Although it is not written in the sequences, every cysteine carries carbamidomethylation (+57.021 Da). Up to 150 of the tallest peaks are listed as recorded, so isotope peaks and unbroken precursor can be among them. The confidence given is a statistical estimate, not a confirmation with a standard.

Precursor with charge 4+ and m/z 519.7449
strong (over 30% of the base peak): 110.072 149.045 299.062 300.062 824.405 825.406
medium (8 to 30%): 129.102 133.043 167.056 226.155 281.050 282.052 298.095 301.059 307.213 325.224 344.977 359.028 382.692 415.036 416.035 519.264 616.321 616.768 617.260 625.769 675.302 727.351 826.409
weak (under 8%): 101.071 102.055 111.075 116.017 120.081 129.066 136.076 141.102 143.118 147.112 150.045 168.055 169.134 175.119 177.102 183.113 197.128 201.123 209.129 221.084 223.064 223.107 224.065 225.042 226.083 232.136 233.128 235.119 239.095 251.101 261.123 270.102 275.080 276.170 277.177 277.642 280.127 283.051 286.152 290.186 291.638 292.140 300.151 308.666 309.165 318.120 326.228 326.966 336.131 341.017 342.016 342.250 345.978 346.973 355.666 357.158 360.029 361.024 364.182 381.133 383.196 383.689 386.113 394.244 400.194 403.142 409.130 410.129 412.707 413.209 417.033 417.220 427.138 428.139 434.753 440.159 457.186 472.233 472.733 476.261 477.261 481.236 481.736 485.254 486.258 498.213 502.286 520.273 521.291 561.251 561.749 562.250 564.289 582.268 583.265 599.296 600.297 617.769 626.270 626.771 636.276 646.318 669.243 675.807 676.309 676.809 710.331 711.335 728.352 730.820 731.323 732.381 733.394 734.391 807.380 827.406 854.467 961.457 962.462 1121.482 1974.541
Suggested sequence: KPVCNQVECHPYFNQR [99%]
Modified residues: only the fixed ones
Precursor mass error: +1.9 ppm
Backbone bonds with an ion: 13 of 15
Precursor neutral mass: 2074.950 Da
Interpreted peaks:
- 101.071: immonium Q
- 102.055: immonium E
- 110.072: immonium H
- 111.075: immonium H iso1
- 120.081: immonium F
- 133.043: immonium C(cam)
- 136.076: immonium Y
- 175.119: y1
- 209.129: b2-NH3
- 226.155: b2
- 286.152: y2-NH3
- 291.638: b5-NH3 2+
- 300.151: b5 2+
- 307.213: b3-H2O
- 325.224: b3
- 326.228: b3 iso1
- 355.666: b6-NH3 2+
- 357.158: internal PVC
- 364.182: b6 2+
- 400.194: y3-NH3
- 403.142: internal CNQ
- 409.130: internal ECH-H2O
- 412.707: y6 2+
- 413.209: y6 2+ iso1
- 417.220: y3
- 427.138: internal ECH
- 428.139: internal ECH iso1
- 481.236: y7 2+
- 481.736: y7 2+ iso1
- 485.254: b4
- 486.258: b4 iso1
- 561.251: y8 2+
- 561.749: y8 2+ iso1
- 562.250: y8 2+ iso2
- 564.289: y4
- 582.268: b5-NH3
- 599.296: b5
- 600.297: b5 iso1
- 616.768: y9-H2O 2+
- 617.260: y9-NH3 2+
- 625.769: y9 2+
- 626.270: y9 2+ iso1
- 626.771: y9 2+ iso2
- 675.302: b11 2+
- 675.807: b11 2+ iso1
- 676.309: b11 2+ iso2
- 676.809: b11 2+ iso3
- 710.331: b6-NH3
- 711.335: b6-NH3 iso1
- 727.351: b6
- 728.352: b6 iso1
- 730.820: y11-NH3 2+
- 731.323: y11-NH3 2+ iso1
- 807.380: y6-NH3
- 824.405: y6
- 825.406: y6 iso1
- 826.409: y6 iso2
- 827.406: y6 iso3
- 961.457: y7
- 962.462: y7 iso1
- 1121.482: y8

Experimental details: Organism(s): Homo sapiens. Sample details: run type: fraction series; strain: MHCC97H; material: cells; health: hepatocellular carcinoma; method: Q Exactive, data-dependent LC-MS/MS. Ions fragmented via HCD.